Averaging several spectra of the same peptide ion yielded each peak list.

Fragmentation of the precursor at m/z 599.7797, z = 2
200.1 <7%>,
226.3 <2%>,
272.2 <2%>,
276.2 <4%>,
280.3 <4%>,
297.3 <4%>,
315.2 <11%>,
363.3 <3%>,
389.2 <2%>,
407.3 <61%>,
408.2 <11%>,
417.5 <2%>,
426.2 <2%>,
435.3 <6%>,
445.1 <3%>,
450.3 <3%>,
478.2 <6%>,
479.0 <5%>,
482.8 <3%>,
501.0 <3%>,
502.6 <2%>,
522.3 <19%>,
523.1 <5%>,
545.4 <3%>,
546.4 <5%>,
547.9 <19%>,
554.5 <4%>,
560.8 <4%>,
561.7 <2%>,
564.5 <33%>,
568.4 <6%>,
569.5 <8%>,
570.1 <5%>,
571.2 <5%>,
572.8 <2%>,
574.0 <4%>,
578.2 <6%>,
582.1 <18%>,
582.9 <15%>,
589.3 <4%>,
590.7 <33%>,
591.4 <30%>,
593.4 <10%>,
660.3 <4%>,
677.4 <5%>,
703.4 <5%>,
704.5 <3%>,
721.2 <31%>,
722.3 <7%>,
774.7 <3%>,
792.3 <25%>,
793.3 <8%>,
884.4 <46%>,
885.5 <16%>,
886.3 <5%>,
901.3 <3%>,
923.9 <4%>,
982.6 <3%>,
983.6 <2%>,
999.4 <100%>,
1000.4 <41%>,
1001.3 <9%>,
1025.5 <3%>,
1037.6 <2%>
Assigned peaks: 276.2 [y2], 407.3 [y3], 522.3 [y4], 593.4 [y5], 721.2 [y6], 884.4 [y7], 999.4 [y8], 564.5 [y9^2+], 200.1 [b2], 315.2 [b3], 478.2 [b4], 677.4 [b6], 792.3 [b7], 389.2 [y3-H2O], 703.4 [y6-H2O], 589.3 [b5-NH3], 660.3 [b6-NH3], 450.3 [a4], 590.7 [precursor-H2O^2+], 408.2 [y3 isotope], 704.5 [y6-H2O isotope], 722.3 [y6 isotope], 793.3 [b7 isotope], 885.5 [y7 isotope], 1000.4 [y8 isotope]
Proposed peptide: AKDYQADMTR (0.99)
Formula: C49H79N15O18S | Calculated mass: 1197.5448 Da | Intensity explained: 70% | Bonds covered: 8 of 9 | Source protein: Uncharacterized protein YgeY (ygeY, P65807) | Residues: 14-23 | Taxon: Escherichia coli

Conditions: Sample source (organism): Escherichia coli. Fragmented by CID. The fragment scans are low resolution (about ±0.5 m/z).